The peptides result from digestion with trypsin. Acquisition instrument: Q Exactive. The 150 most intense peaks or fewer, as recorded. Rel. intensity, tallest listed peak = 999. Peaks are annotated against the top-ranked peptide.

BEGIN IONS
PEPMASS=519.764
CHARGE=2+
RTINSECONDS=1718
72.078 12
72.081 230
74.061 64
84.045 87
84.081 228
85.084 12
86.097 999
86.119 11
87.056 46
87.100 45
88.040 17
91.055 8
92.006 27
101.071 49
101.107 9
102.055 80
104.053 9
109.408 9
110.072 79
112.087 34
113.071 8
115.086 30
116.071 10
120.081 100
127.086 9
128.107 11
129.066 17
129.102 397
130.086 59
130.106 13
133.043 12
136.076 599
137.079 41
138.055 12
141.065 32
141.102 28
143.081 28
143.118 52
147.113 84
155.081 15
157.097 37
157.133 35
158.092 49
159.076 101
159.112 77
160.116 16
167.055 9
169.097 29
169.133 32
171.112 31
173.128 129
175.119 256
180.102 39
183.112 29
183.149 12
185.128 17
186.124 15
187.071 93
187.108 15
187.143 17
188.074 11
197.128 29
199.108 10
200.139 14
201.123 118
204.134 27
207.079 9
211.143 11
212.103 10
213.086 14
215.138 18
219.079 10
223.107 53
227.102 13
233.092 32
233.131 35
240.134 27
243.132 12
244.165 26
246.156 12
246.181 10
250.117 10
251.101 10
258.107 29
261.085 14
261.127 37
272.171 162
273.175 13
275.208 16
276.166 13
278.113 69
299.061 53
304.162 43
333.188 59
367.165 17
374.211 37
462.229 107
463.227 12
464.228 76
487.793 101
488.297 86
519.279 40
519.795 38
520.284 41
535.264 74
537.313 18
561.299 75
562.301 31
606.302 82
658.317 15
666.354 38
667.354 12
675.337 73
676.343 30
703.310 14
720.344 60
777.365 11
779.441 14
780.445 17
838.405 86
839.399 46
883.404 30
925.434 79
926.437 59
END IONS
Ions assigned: immonium V at 72.081, immonium E-H2O at 84.045, immonium L/I at 86.097, immonium N at 87.056, immonium L/I isotope at 87.100, immonium E at 102.055, immonium R-NH3 at 112.087, immonium Y at 136.076, immonium Y isotope at 137.079, int(SA-H2O) at 141.065, y1-NH3 at 158.092, int(SA) at 159.076, a2 at 173.128, y1 at 175.119, b2-H2O at 183.112, b2 at 201.123, y4-NH3++ at 223.107, int(SY-H2O) at 233.092, y2 at 246.156, int(YN-CO) at 250.117, int(SY) at 251.101, int(YN) at 278.113, y3 at 333.188, y4 at 462.229, y5 at 561.299, y5 isotope at 562.301, y6-NH3 at 658.317, y6 at 675.337, y6 isotope at 676.343, y7 at 838.405, y8 at 925.434, y8 isotope at 926.437
Match: ISYNVESAR
Chance of being right: 0.99
Also possible: none close
PTMs: none | Molecular formula: C44H71N13O16 | Matched intensity: 52% | Bond coverage: 8 of 8